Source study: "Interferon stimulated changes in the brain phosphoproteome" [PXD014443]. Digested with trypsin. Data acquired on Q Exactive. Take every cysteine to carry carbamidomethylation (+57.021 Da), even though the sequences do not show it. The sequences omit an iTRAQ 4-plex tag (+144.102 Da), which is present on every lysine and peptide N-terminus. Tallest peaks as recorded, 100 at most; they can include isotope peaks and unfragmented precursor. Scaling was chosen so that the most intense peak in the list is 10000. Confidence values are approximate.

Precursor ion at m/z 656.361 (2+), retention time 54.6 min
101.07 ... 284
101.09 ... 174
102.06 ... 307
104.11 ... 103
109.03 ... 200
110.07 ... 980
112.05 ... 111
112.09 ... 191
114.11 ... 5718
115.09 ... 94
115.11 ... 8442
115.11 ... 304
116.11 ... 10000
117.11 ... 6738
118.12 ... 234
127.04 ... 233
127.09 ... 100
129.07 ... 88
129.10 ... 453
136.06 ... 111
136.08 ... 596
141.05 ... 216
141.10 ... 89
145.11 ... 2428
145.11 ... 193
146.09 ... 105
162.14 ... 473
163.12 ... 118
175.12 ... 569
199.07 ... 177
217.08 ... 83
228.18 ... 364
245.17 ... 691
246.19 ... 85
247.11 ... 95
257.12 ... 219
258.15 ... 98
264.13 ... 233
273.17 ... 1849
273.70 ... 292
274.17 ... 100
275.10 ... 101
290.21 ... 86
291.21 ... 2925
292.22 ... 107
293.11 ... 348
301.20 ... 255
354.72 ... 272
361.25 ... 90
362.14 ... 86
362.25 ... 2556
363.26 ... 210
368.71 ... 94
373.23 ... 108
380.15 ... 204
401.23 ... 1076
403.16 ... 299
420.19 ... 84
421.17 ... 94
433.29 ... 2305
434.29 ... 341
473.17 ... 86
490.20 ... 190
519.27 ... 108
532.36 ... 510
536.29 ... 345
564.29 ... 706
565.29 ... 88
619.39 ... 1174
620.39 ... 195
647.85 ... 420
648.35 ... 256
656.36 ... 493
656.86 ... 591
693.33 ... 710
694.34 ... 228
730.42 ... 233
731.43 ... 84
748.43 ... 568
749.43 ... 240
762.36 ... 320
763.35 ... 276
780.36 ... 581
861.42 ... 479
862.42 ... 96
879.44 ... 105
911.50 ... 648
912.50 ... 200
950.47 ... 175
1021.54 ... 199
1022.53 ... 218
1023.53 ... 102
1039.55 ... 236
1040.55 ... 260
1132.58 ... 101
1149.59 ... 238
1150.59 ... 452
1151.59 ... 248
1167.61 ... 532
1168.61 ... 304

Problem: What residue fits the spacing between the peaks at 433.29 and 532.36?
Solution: That is a gap of 99.07, so it matches valine (V) (residue mass 99.07).

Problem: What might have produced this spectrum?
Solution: QQYESVAAK (confidence 99%)

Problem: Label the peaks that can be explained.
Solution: 101.07 -> Imm-Q, 102.06 -> Imm-E, 114.11 -> reporter, 115.11 -> reporter, 115.11 -> reporter, 116.11 -> reporter, 117.11 -> reporter, 118.12 -> reporter isotope, 136.08 -> Imm-Y, 145.11 -> whole tag, 199.07 -> internal ES-H2O, 217.08 -> internal ES, 245.17 -> a1, 258.15 -> internal SVA, 273.17 -> b1, 274.17 -> b1 isotope, 275.10 -> internal YE-H2O, 291.21 -> y1, 292.22 -> y1 isotope, 293.11 -> internal YE, 362.14 -> internal YES-H2O, 362.25 -> y2, 363.26 -> y2 isotope, 373.23 -> a2, 380.15 -> internal YES, 401.23 -> b2, 403.16 -> internal QYE-H2O, 421.17 -> internal QYE, 433.29 -> y3, 434.29 -> y3 isotope, 532.36 -> y4, 536.29 -> a3, 564.29 -> b3, 565.29 -> b3 isotope, 619.39 -> y5, 620.39 -> y5 isotope, 647.85 -> precursor-NH3²⁺, 648.35 -> precursor-NH3²⁺ isotope, 656.36 -> precursor²⁺, 656.86 -> precursor²⁺ isotope, 693.33 -> b4, 694.34 -> b4 isotope, 730.42 -> y6-H2O, 731.43 -> y6-H2O isotope, 748.43 -> y6, 749.43 -> y6 isotope, 762.36 -> b5-H2O, 763.35 -> b5-H2O isotope, 780.36 -> b5, 861.42 -> b6-H2O, 862.42 -> b6-H2O isotope, 879.44 -> b6, 911.50 -> y7, 912.50 -> y7 isotope, 950.47 -> b7, 1021.54 -> y8-H2O, 1022.53 -> y8-NH3, 1023.53 -> y8-NH3 isotope, 1039.55 -> y8, 1040.55 -> y8 isotope

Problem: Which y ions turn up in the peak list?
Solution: y1, y2, y3, y4, y5, y6, y7 and y8.